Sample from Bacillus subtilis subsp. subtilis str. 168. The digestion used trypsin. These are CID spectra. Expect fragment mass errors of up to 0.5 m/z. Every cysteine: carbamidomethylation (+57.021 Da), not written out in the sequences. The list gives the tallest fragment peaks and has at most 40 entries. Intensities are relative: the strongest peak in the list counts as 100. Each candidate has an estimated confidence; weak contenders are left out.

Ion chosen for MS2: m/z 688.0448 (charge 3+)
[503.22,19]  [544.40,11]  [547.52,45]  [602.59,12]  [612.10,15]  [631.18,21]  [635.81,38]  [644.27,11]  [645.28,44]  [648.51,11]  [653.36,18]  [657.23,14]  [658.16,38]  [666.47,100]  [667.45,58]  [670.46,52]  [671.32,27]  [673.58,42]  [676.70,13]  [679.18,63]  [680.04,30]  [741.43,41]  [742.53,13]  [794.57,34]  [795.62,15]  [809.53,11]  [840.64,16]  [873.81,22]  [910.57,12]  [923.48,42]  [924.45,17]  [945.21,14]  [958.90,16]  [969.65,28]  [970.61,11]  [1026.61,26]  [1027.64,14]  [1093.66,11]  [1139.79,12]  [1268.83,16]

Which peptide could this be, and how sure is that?
ITRAGIEVEGIEYKGEGIK (prob. 99%)

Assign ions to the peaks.
503.22 -> y5; 631.18 -> y6; 794.57 -> y7; 923.48 -> y8; 1093.66 -> y10; 547.52 -> y10++; 612.10 -> y11++; 741.43 -> b7; 840.64 -> b8; 969.65 -> b9; 1026.61 -> b10; 1139.79 -> b11; 1268.83 -> b12; 873.81 -> b16++; 958.90 -> b18++; 742.53 -> b7 isotope; 795.62 -> y7 isotope; 970.61 -> b9 isotope; 1027.64 -> b10 isotope

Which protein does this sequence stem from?
Phenylalanine--tRNA ligase beta subunit (pheT, P17922), residues 26 to 44.

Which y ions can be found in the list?
y5, y6, y7, y8, y10 and y11.